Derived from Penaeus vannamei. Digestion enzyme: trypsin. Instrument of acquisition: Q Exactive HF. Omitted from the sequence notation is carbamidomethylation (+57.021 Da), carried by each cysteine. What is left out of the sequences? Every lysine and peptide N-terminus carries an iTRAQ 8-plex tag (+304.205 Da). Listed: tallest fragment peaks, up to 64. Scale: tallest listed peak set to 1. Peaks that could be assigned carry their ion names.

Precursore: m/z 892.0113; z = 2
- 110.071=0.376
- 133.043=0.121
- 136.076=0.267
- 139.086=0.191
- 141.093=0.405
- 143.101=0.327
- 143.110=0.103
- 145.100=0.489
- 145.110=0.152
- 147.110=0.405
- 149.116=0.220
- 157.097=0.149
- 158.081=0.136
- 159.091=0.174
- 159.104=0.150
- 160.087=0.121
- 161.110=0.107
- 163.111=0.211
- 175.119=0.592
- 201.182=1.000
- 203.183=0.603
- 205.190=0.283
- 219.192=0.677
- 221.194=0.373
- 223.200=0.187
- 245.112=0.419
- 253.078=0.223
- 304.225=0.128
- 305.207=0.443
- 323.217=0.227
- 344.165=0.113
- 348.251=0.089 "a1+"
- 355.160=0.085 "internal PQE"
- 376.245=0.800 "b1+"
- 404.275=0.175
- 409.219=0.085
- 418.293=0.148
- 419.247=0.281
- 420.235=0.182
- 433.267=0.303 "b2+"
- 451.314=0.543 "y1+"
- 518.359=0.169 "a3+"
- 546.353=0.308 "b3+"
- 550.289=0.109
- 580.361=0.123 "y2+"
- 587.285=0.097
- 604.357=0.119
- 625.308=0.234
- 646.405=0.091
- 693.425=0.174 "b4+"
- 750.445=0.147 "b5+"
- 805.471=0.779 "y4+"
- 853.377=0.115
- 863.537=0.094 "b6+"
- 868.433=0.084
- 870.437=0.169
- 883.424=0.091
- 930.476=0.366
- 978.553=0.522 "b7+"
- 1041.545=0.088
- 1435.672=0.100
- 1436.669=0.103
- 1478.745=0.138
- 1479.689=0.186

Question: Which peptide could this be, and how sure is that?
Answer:
1) AGLFGLDPQEK (99%)

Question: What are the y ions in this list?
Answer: y1, y2 and y4.

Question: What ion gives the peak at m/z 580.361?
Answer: m/z 580.361, ion y2+, the last 2 residues (EK), charge 1+.

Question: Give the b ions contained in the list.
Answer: b1, b2, b3, b4, b5, b6 and b7.

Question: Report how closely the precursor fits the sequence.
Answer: Theoretical m/z 892.0141; mass error -3.2 ppm.